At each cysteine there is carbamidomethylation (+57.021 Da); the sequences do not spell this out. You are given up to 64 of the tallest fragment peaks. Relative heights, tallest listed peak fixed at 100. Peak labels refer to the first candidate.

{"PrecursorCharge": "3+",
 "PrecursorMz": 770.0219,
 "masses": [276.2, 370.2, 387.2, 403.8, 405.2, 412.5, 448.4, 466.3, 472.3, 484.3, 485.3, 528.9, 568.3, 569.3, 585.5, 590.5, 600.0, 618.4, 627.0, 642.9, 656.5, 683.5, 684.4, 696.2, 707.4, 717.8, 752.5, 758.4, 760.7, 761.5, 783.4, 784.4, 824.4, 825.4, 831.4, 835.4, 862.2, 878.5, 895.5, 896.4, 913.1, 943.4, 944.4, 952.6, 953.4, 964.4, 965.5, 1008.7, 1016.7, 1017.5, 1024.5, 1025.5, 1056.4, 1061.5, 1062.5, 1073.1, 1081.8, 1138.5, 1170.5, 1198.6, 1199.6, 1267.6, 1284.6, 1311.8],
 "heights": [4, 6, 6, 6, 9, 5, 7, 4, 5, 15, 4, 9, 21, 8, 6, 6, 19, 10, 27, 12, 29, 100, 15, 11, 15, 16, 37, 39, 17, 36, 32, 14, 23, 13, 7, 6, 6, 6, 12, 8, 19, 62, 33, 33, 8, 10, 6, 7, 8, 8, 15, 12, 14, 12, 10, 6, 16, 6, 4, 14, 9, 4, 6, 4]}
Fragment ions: b3-H2O 387.2 | b3 405.2 | y13 2+ or b13 2+ 707.4 | b7 824.4 | b7 M+1 825.4 | y8 or b8 895.5 | y18-H2O 2+ 943.4 | y18 2+ 952.6 | b20 2+ 1081.8
Plausible peptides:
#1 CIMANFSAAFSVNYDTKSGPK (30%)

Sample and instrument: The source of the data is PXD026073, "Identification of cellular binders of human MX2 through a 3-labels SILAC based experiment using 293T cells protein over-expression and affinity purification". Sample species: Homo sapiens. The proteins were cleaved with trypsin. Instrument of acquisition: LTQ Orbitrap Velos. Fragment masses are of low resolution, good to about 0.5 m/z.